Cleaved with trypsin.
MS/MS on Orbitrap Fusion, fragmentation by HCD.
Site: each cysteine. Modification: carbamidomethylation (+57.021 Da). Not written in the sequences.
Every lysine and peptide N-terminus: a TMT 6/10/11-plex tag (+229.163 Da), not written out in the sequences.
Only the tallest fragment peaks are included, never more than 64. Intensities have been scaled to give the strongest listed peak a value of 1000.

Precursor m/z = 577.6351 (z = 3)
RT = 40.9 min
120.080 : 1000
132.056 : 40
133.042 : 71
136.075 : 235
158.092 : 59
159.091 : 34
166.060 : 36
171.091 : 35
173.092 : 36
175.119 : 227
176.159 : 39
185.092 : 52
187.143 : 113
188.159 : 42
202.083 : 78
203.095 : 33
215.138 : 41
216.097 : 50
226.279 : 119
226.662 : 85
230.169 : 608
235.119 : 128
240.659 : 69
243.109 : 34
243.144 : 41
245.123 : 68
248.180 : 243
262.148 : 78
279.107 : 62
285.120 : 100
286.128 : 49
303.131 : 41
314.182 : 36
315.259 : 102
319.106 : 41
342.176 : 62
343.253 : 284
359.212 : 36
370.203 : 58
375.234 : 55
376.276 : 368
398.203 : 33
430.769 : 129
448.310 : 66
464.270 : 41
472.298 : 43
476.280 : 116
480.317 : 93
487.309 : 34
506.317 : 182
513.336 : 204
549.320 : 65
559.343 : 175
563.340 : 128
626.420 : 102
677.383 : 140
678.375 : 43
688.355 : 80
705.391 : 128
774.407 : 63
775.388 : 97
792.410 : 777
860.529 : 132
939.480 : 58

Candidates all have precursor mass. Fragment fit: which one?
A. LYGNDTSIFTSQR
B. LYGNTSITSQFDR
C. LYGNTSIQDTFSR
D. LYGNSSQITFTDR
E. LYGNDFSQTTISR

Which one? E, LYGNDFSQTTISR.

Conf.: confident, 99%
Peaks accounted for:
imm(F): 120.080
imm(Y): 136.075
y(1)-NH3: 158.092
y(1): 175.119
TI-CO internal: 187.143
TI internal: 215.138
SQ internal: 216.097
tag ion: 230.169
y(2)-NH3: 245.123
y(2): 262.148
a(1): 315.259
b(1): 343.253
y(3): 375.234
y(4): 476.280
b(2): 506.317
b(3): 563.340
b(4): 677.383
y(6)-NH3: 688.355
y(6): 705.391
b(5)-H2O: 774.407
b(5)-NH3: 775.388
b(5): 792.410
b(6): 939.480